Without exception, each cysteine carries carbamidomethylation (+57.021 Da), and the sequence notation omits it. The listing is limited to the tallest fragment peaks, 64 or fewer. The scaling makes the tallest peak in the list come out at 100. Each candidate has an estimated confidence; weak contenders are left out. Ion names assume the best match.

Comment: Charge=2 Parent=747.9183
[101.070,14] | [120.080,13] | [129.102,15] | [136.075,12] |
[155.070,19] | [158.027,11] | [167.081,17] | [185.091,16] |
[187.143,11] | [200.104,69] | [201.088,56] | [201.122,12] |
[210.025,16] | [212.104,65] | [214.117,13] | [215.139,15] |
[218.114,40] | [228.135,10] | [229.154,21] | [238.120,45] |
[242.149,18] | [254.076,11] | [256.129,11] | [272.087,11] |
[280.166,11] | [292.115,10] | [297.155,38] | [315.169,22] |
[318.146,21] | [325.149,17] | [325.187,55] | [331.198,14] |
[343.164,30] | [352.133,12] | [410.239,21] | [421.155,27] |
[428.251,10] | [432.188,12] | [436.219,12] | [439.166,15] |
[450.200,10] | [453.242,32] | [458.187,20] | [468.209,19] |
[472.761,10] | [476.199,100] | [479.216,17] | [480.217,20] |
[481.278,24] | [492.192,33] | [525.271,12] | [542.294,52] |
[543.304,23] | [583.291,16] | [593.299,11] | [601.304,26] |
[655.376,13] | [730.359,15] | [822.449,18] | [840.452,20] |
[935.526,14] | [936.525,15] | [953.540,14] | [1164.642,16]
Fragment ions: y2 = 218.114, y3 = 331.198, y5 = 542.294, y6 = 655.376, b3 = 214.117, b4 = 315.169, b5 = 428.251, b10 = 840.452, b11 = 953.540, b13 = 1164.642, y2-H2O = 200.104, y2-NH3 = 201.088, y5-NH3 = 525.271, b4-H2O = 297.155, b5-H2O = 410.239, b6-H2O = 481.278, b10-H2O = 822.449, b11-H2O = 935.526, b11-NH3 = 936.525, internal LPN = 325.187, Q immonium = 101.070
First choice: GGVTIAQGGVLPNIQA
ID confidence: fairly high
Formula: C65H111N19O21
Mass error: +1.2 ppm
Intensity explained: 39%
Bonds covered: 7 of 15
Precursor neutral mass: 1493.822 Da

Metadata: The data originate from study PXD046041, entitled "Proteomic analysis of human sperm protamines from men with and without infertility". The specimen is from Homo sapiens. Conditions of this sample: material: sperm; extract: acid-extracted protamines, gel bands of protamine 1 and 2. Proteins were subjected to digestion with chymotrypsin. MS instrument: Orbitrap Fusion Lumos.